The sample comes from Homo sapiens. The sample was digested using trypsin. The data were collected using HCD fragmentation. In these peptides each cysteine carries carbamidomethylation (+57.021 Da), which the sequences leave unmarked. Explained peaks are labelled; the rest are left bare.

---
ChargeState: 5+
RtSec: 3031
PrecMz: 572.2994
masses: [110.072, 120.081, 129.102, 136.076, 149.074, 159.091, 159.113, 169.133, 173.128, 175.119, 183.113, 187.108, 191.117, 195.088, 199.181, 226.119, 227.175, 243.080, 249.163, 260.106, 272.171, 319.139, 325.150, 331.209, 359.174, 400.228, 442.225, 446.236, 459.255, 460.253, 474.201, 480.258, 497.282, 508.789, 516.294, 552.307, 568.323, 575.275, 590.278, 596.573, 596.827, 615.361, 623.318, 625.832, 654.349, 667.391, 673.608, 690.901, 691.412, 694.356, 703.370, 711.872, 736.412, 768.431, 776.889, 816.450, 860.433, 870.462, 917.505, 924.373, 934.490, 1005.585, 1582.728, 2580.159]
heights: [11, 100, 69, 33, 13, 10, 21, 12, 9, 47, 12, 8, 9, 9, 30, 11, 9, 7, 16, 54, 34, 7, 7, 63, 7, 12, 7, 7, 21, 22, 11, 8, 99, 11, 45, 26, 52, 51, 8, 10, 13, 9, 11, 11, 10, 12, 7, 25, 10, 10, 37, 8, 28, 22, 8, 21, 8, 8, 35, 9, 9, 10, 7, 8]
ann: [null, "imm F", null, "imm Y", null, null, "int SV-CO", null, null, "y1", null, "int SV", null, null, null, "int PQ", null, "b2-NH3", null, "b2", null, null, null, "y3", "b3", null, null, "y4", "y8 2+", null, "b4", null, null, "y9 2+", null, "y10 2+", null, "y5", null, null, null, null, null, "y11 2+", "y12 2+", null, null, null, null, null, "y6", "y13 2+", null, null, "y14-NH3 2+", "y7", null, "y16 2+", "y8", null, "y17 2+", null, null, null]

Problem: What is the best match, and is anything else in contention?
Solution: {"MQVDPQKYKGIFN(deam)GFSVTLKEDGVR": "85%", "MQVDPQKYKGIFNGFSVTLKEDGVR picked at isotope +1": "10%"}

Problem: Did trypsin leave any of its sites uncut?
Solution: missed=3; after K7, K9 and K20.

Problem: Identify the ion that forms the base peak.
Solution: That peak, m/z 120.081, is imm F: the immonium ion of phenylalanine.